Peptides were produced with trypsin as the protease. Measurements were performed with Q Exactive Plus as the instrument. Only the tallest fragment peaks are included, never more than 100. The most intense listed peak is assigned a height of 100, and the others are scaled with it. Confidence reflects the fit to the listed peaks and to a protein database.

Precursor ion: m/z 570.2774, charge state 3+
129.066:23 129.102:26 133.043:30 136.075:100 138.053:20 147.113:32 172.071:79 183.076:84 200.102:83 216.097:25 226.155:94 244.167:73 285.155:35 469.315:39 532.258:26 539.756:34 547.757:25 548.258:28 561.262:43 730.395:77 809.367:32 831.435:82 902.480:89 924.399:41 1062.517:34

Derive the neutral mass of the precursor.
1707.810 Da. Working: subtract the proton mass 1.00728 from the m/z, then multiply by 3.

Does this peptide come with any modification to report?
Yes, modified as follows: carbamidomethylation on C7 and carbamidomethylation on C10.

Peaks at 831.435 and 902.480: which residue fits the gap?
The step is 71.045; alanine (A) has residue mass 71.037 and matches it.

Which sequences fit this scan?
1. AQGNIYC(cam)ATC(cam)TPKPK - 99%

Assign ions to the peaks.
y1-H2O (129.10) | imm. C(cam) (133.04) | imm. Y (136.08) | y1 (147.11) | internal-GN (172.07) | b2-NH3 (183.08) | b2 (200.10) | y2-H2O (226.16) | y2 (244.17) | internal-GNI (285.16) | y4 (469.32) | y6 (730.40) | y7 (831.44) | y8 (902.48) | y9 (1062.52)

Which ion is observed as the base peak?
Peak m/z 136.075 -> imm. Y: the immonium ion of tyrosine.

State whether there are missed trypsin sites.
No site was missed.